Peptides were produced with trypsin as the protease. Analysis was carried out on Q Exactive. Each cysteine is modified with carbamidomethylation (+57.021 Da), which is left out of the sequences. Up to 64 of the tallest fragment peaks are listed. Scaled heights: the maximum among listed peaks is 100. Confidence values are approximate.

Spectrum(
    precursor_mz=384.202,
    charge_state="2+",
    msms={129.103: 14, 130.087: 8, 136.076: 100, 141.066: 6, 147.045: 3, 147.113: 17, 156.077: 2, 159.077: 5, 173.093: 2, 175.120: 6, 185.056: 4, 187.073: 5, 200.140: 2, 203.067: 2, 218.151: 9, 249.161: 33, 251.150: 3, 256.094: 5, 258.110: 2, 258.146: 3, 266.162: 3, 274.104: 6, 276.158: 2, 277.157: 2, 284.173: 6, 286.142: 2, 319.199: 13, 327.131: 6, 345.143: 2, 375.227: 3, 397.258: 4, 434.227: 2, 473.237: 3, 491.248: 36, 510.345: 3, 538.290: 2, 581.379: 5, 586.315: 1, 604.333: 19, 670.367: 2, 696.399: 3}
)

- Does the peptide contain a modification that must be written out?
  No, none to report.

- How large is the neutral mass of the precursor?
  The value is 766.389 Da, the product of (m/z − 1.00728) and 2.

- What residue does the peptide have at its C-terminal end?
  Lysine [K].

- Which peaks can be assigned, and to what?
  147.11 (y1 +K), 218.15 (y2 +A), 319.20 (y3 +T), 434.23 (y4 +D), 491.25 (y5 +G), 604.33 (y6 +L), 277.16 (b2 +YL), 129.10 (y1-H2O), 130.09 (y1-NH3), 200.14 (y2-H2O), 473.24 (y5-H2O), 249.16 (a2), 173.09 (internal TA), 256.09 (internal GDT-H2O), 274.10 (internal GDT), 286.14 (internal LGD), 345.14 (internal GDTA), 136.08 (Imm-Y)

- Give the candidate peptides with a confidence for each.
  YLGDTAK
Confidence: 0.99

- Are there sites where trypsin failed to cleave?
  No.